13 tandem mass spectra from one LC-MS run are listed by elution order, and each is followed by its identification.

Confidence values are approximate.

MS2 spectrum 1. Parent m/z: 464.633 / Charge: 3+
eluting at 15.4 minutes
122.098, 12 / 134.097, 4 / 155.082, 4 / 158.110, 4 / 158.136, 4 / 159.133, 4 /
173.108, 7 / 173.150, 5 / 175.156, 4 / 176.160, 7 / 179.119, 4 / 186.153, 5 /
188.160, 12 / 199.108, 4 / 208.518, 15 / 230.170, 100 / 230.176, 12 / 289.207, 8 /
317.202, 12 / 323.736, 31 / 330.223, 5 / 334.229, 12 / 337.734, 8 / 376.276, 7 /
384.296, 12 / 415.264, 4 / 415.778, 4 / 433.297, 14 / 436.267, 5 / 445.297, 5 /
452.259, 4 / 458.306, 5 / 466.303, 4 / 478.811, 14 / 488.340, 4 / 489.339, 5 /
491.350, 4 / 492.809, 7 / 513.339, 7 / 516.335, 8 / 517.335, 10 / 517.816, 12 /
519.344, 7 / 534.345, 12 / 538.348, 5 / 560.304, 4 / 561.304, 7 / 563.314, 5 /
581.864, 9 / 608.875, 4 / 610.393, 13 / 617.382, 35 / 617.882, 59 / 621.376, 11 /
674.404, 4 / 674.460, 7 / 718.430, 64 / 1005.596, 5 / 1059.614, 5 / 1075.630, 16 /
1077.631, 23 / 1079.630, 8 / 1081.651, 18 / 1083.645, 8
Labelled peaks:
ion	m/z
y1 +K[+229.1629]	376.276
y2 +G	433.297
y3 +T	534.345
y4 +S	621.376
y5 +P	718.430
y6²⁺ +K[+229.1629]	538.348
b1 +[+229.1629]-S	317.202
b2 +K[+229.1629]	674.460
b2²⁺	337.734
y3-H2O	516.335
a1	289.207
tag ion	230.170
Rank 1: [+229.1629]-SK[+229.1629]PSTGK[+229.1629] - secure
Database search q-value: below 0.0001; Protein's organism: Homo sapiens; Observed mass: 1390.877 Da; Residues whose order the peaks leave open: none

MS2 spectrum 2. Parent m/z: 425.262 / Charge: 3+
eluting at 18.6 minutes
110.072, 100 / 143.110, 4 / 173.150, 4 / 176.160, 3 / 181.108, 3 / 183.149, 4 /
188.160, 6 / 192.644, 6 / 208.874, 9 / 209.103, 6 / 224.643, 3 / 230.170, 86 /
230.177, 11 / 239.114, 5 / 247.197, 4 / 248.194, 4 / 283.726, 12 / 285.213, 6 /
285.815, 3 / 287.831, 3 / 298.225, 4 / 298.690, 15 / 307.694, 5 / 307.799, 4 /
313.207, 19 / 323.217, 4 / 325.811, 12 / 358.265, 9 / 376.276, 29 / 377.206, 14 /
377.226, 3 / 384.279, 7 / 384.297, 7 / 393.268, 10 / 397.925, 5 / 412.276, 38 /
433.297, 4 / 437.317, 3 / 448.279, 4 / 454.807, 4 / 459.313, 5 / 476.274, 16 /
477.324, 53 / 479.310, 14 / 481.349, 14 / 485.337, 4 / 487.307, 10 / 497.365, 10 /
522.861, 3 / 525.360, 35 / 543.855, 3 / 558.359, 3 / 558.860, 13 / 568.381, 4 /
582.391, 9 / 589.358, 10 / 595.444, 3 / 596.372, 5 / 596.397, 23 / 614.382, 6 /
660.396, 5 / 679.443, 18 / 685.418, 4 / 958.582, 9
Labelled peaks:
ion	m/z
y1 +K[+229.1629]	376.276
y2 +T	477.324
y3 +H	614.382
y3²⁺	307.694
y4 +A	685.418
b1 +[+229.1629]-M[+15.9949]	377.206
b2 +V	476.274
b3 +I	589.358
b4 +A	660.396
y1-H2O	358.265
y2-H2O	459.313
y3-H2O	596.372
y3-H2O²⁺	298.690
b2-CH4SO	412.276
b3-CH4SO	525.360
b4-CH4SO	596.397
a2	448.279
H immonium	110.072
tag ion	230.170
Rank 1: [+229.1629]-M[+15.9949]VIAHTK[+229.1629] - secure
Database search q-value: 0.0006; Protein's organism: Homo sapiens; Observed mass: 1272.764 Da; Residues whose order the peaks leave open: none

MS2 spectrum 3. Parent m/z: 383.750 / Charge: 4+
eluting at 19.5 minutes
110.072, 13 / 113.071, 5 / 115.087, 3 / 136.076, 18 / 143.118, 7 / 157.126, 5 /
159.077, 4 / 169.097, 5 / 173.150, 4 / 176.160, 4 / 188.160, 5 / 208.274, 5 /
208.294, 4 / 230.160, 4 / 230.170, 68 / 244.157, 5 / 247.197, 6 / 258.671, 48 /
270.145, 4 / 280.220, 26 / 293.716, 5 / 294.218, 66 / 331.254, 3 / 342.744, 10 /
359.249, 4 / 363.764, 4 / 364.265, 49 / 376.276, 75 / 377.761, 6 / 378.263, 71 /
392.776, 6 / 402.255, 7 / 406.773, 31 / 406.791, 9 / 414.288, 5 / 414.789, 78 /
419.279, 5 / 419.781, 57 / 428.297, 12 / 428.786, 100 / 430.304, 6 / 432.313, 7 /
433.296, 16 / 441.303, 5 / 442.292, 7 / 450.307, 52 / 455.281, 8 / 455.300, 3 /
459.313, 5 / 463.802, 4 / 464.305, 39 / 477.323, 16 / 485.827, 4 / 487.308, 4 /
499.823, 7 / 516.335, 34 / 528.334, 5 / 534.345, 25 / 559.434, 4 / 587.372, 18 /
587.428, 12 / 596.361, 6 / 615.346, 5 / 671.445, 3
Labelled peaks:
ion	m/z
y1 +K[+229.1629]	376.276
y2 +T	477.323
y3 +G	534.345
b1 +[+229.1629]-K[+229.1629]	587.428
b1²⁺	294.218
b2²⁺ +P	342.744
b3²⁺ +A	378.263
b4²⁺ +T	428.786
b5²⁺ +A	464.305
b6²⁺ +A	499.823
b7²⁺ +G	528.334
y1-NH3	359.249
y2-H2O	459.313
y2-H2O²⁺	230.160
y3-H2O	516.335
y3-H2O²⁺	258.671
y4-H2O	587.372
b4-H2O²⁺	419.781
b5-H2O²⁺	455.300
a1	559.434
GT internal	159.077
PA internal	169.097
PAT internal	270.145
tag ion	230.170
Rank 1: [+229.1629]-K[+229.1629]PATAAGTK[+229.1629] - secure
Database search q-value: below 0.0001; Protein's organism: Homo sapiens; Observed mass: 1530.971 Da; Residues whose order the peaks leave open: none

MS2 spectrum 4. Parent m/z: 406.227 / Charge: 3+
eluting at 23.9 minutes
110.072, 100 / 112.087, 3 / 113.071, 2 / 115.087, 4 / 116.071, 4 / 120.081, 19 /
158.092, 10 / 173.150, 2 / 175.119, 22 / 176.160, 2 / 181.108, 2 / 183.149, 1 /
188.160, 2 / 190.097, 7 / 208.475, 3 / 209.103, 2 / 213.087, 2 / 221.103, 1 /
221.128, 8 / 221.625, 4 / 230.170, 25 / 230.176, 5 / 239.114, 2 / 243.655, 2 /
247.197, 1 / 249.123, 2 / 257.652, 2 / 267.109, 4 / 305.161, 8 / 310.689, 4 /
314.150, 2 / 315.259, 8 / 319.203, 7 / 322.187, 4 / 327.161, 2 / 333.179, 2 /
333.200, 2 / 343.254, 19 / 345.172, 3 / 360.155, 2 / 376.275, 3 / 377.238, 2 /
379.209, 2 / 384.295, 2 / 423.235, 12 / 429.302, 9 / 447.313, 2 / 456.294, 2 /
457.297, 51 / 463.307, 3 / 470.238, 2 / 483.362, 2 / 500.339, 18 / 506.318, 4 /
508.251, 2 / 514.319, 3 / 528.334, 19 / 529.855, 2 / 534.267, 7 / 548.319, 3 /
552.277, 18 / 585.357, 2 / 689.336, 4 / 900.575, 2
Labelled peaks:
ion	m/z
y1 +R	175.119
y2 +F	322.187
y3 +T	423.235
y4 +E	552.277
y5 +H	689.336
y5²⁺	345.172
b1 +[+229.1629]-L	343.254
b2 +N	457.297
b3 +A	528.334
b4²⁺ +H	333.200
y1-NH3	158.092
y2-NH3	305.161
y4-H2O	534.267
a1	315.259
a2	429.302
a3	500.339
AH-CO internal	181.108
AH internal	209.103
TF-CO internal	221.128
HE-CO internal	239.114
TF internal	249.123
HE internal	267.109
H immonium	110.072
R-NH3 immonium	112.087
F immonium	120.081
tag ion	230.170
Rank 1: [+229.1629]-LNAHETFR - secure
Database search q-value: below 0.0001; Protein's organism: Homo sapiens; Observed mass: 1215.659 Da; Residues whose order the peaks leave open: none

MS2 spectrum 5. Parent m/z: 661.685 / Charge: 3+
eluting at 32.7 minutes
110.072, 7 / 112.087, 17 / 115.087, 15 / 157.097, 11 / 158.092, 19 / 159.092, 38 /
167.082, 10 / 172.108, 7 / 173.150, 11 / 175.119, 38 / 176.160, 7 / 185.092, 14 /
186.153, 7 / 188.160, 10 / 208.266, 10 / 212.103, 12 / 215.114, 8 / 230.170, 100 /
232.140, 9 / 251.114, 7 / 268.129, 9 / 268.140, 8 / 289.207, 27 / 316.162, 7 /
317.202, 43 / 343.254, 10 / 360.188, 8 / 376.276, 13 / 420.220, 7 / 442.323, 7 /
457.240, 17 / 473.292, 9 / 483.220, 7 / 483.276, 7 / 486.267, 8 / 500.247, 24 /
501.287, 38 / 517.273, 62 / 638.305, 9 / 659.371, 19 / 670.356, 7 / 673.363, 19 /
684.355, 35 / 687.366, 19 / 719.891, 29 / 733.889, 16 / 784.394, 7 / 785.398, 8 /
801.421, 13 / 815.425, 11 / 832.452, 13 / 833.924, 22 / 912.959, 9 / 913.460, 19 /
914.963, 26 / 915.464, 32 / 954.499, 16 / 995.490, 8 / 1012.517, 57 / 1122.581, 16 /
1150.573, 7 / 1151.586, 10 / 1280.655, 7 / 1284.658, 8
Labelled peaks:
ion	m/z
y1 +R	175.119
y2 +G	232.140
y4 +ST	420.220
y5 +P	517.273
y7 +GV	673.363
y8 +Q	801.421
y9 +N	915.464
y10 +P	1012.517
y14²⁺	785.398
y15²⁺ +P	833.924
b1 +[+229.1629]-S	317.202
b3 +PS	501.287
b4 +W	687.366
b5 +Q	815.425
b6²⁺ +R	486.267
b10²⁺	684.355
b11²⁺ +V	733.889
y1-NH3	158.092
y2-NH3	215.114
y3-NH3	316.162
y5-NH3	500.247
y8-NH3	784.394
y10-NH3	995.490
y11-NH3	1151.586
b3-H2O	483.276
b6-NH3	954.499
a1	289.207
a3	473.292
a4	659.371
GV internal	157.097
PS-H2O internal	167.082
PS internal	185.092
PN internal	212.103
R-NH3 immonium	112.087
W immonium	159.092
tag ion	230.170
Rank 1: [+229.1629]-SPSWQRPNQGVPSTGR - secure
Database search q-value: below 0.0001; Protein's organism: Homo sapiens; Observed mass: 1982.033 Da; Residues whose order the peaks leave open: S13-T14

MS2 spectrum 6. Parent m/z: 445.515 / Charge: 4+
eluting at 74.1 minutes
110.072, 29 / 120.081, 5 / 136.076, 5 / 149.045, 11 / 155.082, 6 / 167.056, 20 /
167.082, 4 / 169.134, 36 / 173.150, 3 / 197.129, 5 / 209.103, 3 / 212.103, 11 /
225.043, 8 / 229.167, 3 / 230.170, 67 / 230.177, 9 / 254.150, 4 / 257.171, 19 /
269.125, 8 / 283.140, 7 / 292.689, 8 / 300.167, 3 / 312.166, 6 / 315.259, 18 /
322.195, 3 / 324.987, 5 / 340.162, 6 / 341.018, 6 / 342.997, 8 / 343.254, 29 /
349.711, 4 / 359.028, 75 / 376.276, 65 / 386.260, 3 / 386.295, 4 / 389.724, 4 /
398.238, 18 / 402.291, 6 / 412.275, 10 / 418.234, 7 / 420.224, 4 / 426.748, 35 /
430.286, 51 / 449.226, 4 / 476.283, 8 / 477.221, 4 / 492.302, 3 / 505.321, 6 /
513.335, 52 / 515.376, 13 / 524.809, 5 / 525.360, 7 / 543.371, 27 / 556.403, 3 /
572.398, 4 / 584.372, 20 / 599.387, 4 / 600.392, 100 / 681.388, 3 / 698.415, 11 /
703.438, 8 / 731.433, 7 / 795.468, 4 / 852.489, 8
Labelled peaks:
ion	m/z
y1 +K[+229.1629]	376.276
y2 +H	513.335
y2²⁺	257.171
y3 +A	584.372
y3²⁺	292.689
y4 +N	698.415
y4²⁺	349.711
y5 +P	795.468
y5²⁺	398.238
y6 +G	852.489
y6²⁺	426.748
y7²⁺ +V	476.283
y8²⁺ +P	524.809
b1 +[+229.1629]-I	343.254
b2 +S	430.286
b3 +L	543.371
b4 +G	600.392
b5 +M	731.433
y4-NH3	681.388
y5-NH3²⁺	389.724
y6-NH3²⁺	418.234
b2-H2O	412.275
b3-H2O	525.360
a1	315.259
a2	402.291
a3	515.376
a4	572.398
a5	703.438
GP internal	155.082
PV-CO internal	169.134
PV internal	197.129
AH internal	209.103
PN internal	212.103
PVG internal	254.150
GPN internal	269.125
PNA internal	283.140
GPNA internal	340.162
H immonium	110.072
tag ion	230.170
Rank 1: [+229.1629]-ISLGMPVGPNAHK[+229.1629] - secure
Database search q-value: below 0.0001; Protein's organism: Homo sapiens; Observed mass: 1778.031 Da; Residues whose order the peaks leave open: none

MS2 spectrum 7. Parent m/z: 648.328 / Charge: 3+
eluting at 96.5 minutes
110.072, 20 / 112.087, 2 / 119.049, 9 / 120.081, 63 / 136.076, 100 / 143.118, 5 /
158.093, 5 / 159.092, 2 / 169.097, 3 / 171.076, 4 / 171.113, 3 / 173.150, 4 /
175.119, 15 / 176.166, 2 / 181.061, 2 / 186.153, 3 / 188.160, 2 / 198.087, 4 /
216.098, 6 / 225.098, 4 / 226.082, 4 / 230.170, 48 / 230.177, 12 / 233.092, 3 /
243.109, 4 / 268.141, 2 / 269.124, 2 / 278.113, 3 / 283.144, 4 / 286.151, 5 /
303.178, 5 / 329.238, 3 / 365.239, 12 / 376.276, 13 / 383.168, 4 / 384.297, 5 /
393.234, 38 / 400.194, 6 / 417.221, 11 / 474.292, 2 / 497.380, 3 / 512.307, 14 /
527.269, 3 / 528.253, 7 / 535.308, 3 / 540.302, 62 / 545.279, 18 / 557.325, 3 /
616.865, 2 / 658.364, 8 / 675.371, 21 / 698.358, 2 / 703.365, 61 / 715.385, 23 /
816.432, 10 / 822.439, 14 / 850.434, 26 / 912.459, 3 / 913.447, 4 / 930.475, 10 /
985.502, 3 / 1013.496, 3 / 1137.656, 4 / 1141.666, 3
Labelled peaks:
ion	m/z
y1 +R	175.119
y2 +Q	303.178
y3 +N	417.221
y4 +Q	545.279
y5 +L	658.364
y6 +G	715.385
y7 +T	816.432
y8 +N	930.475
b1 +[+229.1629]-Y	393.234
b2 +F	540.302
b3 +Y	703.365
b4 +F	850.434
b5 +Y	1013.496
y1-NH3	158.093
y2-NH3	286.151
y3-NH3	400.194
y4-H2O	527.269
y4-NH3	528.253
y6-NH3	698.358
y8-H2O	912.459
y8-NH3	913.447
a1	365.239
a2	512.307
a3	675.371
a4	822.439
a5	985.502
GL-CO internal	143.118
GL internal	171.113
NT-H2O internal	198.087
NT internal	216.098
QN internal	243.109
YN internal	278.113
R-NH3 immonium	112.087
F immonium	120.081
Y immonium	136.076
tag ion	230.170
Rank 1: [+229.1629]-YFYFYNTGLQNQR - secure
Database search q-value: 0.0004; Protein's organism: Homo sapiens; Observed mass: 1941.962 Da; Residues whose order the peaks leave open: none

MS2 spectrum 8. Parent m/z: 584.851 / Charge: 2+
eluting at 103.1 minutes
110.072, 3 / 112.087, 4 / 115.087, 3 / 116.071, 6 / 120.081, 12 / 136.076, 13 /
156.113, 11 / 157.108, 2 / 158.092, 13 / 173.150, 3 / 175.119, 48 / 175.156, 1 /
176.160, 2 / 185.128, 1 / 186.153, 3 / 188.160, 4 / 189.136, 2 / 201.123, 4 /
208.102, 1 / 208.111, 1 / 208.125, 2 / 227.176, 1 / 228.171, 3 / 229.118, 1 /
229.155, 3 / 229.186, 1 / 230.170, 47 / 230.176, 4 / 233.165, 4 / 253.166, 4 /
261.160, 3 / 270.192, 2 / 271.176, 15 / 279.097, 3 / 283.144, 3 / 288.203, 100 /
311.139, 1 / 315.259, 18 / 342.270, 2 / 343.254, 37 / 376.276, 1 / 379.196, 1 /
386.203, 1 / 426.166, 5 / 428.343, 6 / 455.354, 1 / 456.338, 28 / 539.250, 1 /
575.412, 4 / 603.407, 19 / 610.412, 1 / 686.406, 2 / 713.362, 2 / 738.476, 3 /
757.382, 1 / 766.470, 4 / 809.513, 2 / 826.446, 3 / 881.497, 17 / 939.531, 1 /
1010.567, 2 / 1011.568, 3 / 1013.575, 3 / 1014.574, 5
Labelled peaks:
ion	m/z
y1 +R	175.119
y2 +L	288.203
y5 +FYD	713.362
y6 +I	826.446
b1 +[+229.1629]-L	343.254
b2 +I	456.338
b3 +F	603.407
b4 +Y	766.470
b5 +D	881.497
y1-H2O	157.108
y1-NH3	158.092
y2-H2O	270.192
y2-NH3	271.176
y3-NH3	386.203
a1	315.259
a2	428.343
a3	575.412
a4	738.476
DL-CO internal	201.123
DL internal	229.118
IF-CO internal	233.165
IF internal	261.160
YD internal	279.097
FY-CO internal	283.144
FY internal	311.139
FYD internal	426.166
IFYD internal	539.250
R-NH3 immonium	112.087
F immonium	120.081
Y immonium	136.076
tag ion	230.170
Rank 1: [+229.1629]-LIFYDLR - probable
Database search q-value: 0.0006; Observed mass: 1167.687 Da; Residues whose order the peaks leave open: none

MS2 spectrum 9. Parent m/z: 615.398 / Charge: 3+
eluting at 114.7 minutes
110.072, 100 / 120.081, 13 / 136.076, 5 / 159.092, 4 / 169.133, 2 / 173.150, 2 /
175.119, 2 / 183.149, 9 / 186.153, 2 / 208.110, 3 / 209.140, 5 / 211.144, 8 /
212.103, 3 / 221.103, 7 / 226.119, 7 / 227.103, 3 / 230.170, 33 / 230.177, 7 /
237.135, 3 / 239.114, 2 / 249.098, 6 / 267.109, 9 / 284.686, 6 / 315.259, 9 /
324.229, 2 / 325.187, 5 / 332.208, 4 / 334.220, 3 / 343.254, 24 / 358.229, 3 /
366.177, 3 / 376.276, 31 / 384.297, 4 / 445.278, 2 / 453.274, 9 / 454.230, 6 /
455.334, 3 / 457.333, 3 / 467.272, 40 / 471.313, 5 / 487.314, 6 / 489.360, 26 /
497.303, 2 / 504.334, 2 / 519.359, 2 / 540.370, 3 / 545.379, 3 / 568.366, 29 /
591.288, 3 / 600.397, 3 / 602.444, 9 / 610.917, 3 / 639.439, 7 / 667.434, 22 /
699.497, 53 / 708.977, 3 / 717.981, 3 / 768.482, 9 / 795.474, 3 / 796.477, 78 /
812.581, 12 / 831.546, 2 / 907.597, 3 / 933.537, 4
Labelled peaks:
ion	m/z
y1 +K[+229.1629]	376.276
y2 +L	489.360
y3 +L	602.444
y4 +P	699.497
y5 +L	812.581
b1 +[+229.1629]-L	343.254
b3 +PQ	568.366
b4 +V	667.434
b5 +E	796.477
b6 +H	933.537
b6²⁺	467.272
a1	315.259
a3	540.370
a4	639.439
a5	768.482
LP-CO internal	183.149
HV-CO internal	209.140
LP internal	211.144
PQ internal	226.119
HV internal	237.135
EH-CO internal	239.114
EH-H2O internal	249.098
EH internal	267.109
LPL internal	324.229
PQV internal	325.187
VEH internal	366.177
PQVE internal	454.230
PQVEH internal	591.288
H immonium	110.072
tag ion	230.170
Rank 1: [+229.1629]-LPQVEHVLPLLK[+229.1629] - secure
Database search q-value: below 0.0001; Protein's organism: Homo sapiens; Observed mass: 1843.172 Da; Residues whose order the peaks leave open: P2-Q3

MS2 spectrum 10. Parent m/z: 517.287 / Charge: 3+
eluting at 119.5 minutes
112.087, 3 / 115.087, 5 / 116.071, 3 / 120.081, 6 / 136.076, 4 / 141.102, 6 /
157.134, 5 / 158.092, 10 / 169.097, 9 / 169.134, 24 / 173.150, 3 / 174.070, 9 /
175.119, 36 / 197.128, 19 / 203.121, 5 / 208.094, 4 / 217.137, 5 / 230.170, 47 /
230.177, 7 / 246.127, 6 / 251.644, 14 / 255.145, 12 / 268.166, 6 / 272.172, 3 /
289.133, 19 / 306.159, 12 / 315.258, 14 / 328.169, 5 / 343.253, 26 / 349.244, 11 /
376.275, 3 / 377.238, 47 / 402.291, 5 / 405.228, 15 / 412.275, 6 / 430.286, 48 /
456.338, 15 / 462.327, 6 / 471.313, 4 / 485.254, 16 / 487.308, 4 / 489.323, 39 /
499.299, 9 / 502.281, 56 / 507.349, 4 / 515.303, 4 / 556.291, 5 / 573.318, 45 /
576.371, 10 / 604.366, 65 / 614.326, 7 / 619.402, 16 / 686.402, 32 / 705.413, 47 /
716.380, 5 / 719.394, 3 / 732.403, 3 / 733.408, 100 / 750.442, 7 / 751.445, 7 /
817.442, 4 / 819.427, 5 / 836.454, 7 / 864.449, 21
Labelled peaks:
ion	m/z
y1 +R	175.119
y2 +M	306.159
y3 +V	405.228
y4 +P	502.281
y4²⁺	251.644
y5 +A	573.318
y6 +I	686.402
y7 +M	817.442
b1 +[+229.1629]-F	377.238
b3 +LN	604.366
b4 +E	733.408
b5 +M	864.449
y1-NH3	158.092
y2-NH3	289.133
y4-NH3	485.254
y5-NH3	556.291
b4-NH3	716.380
a1	349.244
a2	462.327
a3	576.371
a4	705.413
a5	836.454
AP-CO internal	141.102
AP internal	169.097
PV-CO internal	169.134
PV internal	197.128
APV internal	268.166
PVM internal	328.169
R-NH3 immonium	112.087
F immonium	120.081
tag ion	230.170
Rank 1: [+229.1629]-FLNEMIAPVMR - secure
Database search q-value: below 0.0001; Protein's organism: Homo sapiens; Observed mass: 1548.839 Da; Residues whose order the peaks leave open: L2-N3
Another precursor seems to contribute: [+229.1629]-LLYMAIDGVAPR/3 at m/z 516.63, with y2 272.172, b2 456.338, y5 499.299, y6 614.326, b3 619.402, b4 750.442

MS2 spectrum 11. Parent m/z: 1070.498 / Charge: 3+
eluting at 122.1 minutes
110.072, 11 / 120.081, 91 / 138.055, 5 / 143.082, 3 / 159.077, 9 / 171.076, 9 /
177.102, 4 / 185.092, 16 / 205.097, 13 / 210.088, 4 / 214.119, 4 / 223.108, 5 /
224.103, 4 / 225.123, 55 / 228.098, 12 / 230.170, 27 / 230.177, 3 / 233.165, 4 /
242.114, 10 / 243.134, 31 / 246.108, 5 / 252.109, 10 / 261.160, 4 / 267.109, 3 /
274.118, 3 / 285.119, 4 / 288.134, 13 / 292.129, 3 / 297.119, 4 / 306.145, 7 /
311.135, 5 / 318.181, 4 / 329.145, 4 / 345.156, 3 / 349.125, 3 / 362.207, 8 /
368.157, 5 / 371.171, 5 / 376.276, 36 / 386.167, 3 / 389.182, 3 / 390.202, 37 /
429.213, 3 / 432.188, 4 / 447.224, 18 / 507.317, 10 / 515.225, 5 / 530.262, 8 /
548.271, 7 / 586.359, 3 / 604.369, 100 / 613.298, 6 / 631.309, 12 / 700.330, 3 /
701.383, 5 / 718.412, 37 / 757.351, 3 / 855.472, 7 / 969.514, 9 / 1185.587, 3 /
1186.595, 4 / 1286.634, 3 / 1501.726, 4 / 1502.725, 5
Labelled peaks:
ion	m/z
y1 +K[+229.1629]	376.276
y2 +M	507.317
y3 +P	604.369
y4 +N	718.412
y5 +H	855.472
y6 +N	969.514
y8 +TD	1185.587
y9 +T	1286.634
y12 +GSA	1501.726
b2 +[+42.0106]-SL	243.134
b3 +F	390.202
b4 +G	447.224
b5 +T	548.271
y3-H2O	586.359
y4-NH3	701.383
b2-H2O	225.123
b4-H2O	429.213
b5-H2O	530.262
b6-H2O	631.309
a3	362.207
GT internal	159.077
FG-CO internal	177.102
FG internal	205.097
TSG-H2O internal	228.098
LF-CO internal	233.165
TSG internal	246.108
NH internal	252.109
LF internal	261.160
SGF-H2O internal	274.118
FGT-H2O internal	288.134
SGF internal	292.129
FGT internal	306.145
LFG internal	318.181
H immonium	110.072
F immonium	120.081
tag ion	230.170
y8+i	1186.595
y12+i	1502.725
Rank 1: [+42.0106]-SLFGTTSGFGTSGTSMFGSATTDNHNPMK[+229.1629] - probable
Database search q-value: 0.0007; Protein's organism: Homo sapiens; Observed mass: 3208.472 Da; Residues whose order the peaks leave open: S1-L2, T6-F17, G18-A20, T22-D23

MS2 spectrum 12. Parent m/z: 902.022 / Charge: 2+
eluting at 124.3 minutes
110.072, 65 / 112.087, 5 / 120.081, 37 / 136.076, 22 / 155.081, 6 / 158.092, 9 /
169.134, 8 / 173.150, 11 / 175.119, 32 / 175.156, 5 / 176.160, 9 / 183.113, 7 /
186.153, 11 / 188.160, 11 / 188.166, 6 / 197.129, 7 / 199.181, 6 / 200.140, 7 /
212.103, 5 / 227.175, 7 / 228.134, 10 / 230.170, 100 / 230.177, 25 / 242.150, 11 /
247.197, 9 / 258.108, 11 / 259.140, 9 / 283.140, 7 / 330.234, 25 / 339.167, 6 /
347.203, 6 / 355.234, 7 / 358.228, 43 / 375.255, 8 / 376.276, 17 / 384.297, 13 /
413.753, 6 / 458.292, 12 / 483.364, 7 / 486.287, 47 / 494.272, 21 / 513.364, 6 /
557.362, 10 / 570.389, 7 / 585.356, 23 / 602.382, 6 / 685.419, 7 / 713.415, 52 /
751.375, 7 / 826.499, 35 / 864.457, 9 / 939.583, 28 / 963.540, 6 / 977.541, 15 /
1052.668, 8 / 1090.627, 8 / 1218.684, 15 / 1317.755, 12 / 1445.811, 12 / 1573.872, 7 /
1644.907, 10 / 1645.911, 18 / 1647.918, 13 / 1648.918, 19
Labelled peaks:
ion	m/z
y1 +R	175.119
y3 +AT	347.203
y4 +F	494.272
y6 +QE	751.375
y7 +L	864.457
y8 +L	977.541
y9 +I	1090.627
y10 +Q	1218.684
y11 +V	1317.755
y12 +Q	1445.811
b1 +[+229.1629]-Q	358.228
b2 +Q	486.287
b3 +V	585.356
b4 +Q	713.415
b5 +I	826.499
b6 +L	939.583
b7 +L	1052.668
y1-NH3	158.092
y2-NH3	259.140
a1	330.234
a2	458.292
a3	557.362
a4	685.419
IL-CO internal	199.181
QV-CO internal	200.140
IL internal	227.175
QV internal	228.134
QI internal	242.150
QE internal	258.108
QIL internal	355.234
R-NH3 immonium	112.087
F immonium	120.081
tag ion	230.170
Rank 1: [+229.1629]-QQVQILLQEFATR - secure
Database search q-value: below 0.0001; Protein's organism: Homo sapiens; Observed mass: 1802.029 Da; Residues whose order the peaks leave open: Q8-E9, A11-T12

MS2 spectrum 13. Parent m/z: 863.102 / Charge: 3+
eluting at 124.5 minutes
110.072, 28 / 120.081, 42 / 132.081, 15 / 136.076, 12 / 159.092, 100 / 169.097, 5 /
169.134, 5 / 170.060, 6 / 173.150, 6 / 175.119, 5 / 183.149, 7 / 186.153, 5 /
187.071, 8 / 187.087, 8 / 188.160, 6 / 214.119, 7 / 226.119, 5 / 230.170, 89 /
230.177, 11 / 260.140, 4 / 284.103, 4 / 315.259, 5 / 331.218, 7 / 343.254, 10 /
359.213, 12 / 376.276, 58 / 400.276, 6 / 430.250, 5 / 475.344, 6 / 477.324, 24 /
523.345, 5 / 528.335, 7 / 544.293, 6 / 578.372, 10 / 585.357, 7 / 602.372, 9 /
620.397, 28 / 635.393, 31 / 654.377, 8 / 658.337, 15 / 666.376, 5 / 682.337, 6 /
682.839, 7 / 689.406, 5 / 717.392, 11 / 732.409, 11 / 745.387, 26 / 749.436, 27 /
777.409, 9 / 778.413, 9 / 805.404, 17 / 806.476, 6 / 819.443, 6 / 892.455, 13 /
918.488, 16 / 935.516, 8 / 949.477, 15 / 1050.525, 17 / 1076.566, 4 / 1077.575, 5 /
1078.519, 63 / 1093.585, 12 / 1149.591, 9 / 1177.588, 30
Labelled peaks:
ion	m/z
y1 +K[+229.1629]	376.276
y2 +T	477.324
y3 +T	578.372
y4 +G	635.393
y5 +N	749.436
y6 +W	935.516
y8 +GT	1093.585
b1 +[+229.1629]-L	343.254
b2 +G	400.276
b3 +Q	528.335
b4 +G	585.357
b5 +C[+57.0215]	745.387
b6 +F	892.455
b7 +G	949.477
b8 +E	1078.519
b9 +V	1177.588
y5-NH3	732.409
y6-NH3	918.488
y8-NH3	1076.566
a1	315.259
a5	717.392
a8	1050.525
a9	1149.591
GE internal	187.071
F immonium	120.081
W immonium	159.092
tag ion	230.170
y8-NH3+i	1077.575
Rank 1: [+229.1629]-LGQGC[+57.0215]FGEVWMGTWNGTTK[+229.1629] - secure
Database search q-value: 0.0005; Protein's organism: Homo sapiens; Observed mass: 2586.284 Da; Residues whose order the peaks leave open: W10-M11, G12-T13
Another precursor seems to contribute: [+229.1629]-EANNFLWPFK[+229.1629]/2 at m/z 862.48, with b2 430.250, y2 523.345, b3 544.293, y3 620.397, b4 658.337, b5 805.404, y4 806.476

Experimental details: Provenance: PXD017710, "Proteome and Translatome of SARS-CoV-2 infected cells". Sample organism: Homo sapiens. Recorded for this sample: run type: fraction series; material: cells; fraction: 7. Proteolysis: trypsin. Instrument: Q Exactive HF; fragmentation: HCD.